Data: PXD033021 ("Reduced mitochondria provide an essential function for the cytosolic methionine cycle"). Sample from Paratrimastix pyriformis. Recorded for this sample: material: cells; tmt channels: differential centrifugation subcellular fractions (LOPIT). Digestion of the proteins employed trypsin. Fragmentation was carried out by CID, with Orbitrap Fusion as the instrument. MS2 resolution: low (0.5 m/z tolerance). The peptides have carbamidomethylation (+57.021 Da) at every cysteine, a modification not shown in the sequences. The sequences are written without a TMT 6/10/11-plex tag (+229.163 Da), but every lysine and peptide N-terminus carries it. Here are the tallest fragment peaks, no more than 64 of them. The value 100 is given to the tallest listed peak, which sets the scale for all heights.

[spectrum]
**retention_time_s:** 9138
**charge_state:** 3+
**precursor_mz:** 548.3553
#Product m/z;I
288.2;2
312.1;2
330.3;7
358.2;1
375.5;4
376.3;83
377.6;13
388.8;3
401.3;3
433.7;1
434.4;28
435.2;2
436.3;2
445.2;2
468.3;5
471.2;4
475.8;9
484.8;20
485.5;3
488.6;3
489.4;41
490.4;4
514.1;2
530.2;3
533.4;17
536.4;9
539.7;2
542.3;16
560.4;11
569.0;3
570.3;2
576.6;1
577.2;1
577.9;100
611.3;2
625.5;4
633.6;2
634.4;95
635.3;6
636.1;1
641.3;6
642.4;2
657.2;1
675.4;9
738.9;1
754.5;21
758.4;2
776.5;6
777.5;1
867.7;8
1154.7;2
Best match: QLVAILTDALK
Certainty: 99%
PTMs: only the fixed ones
Elemental formula: C70[13C]8H137N15[15N]2O20
Calculated monoisotopic mass: 1642.0435 Da
Source protein: Exosome complex component RRP45B (PAPYR_1897, A0ABQ8URL1)
Organism: Paratrimastix pyriformis
Precursor neutral mass: 1642.044 Da
Order taken from the database: Q1-V3
Fragment annotation: a1 = 330.3, y1 = 376.3, y5++ = 388.8, b6++ = 434.4, y6-H2O++ = 436.3, b7-H2O++ = 475.8, b7++ = 484.8, y2 = 489.4, y2 iso1 = 490.4, b8-H2O++ = 533.4, y3 = 560.4, b9-H2O++ = 569.0, b3 = 570.3, b9++ = 577.9, b10-H2O++ = 625.5, b10++ = 634.4, b4 = 641.3, b4 iso1 = 642.4, y4 = 675.4, b5 = 754.5, y5-H2O = 758.4, y5 = 776.5, y5 iso1 = 777.5, b6 = 867.7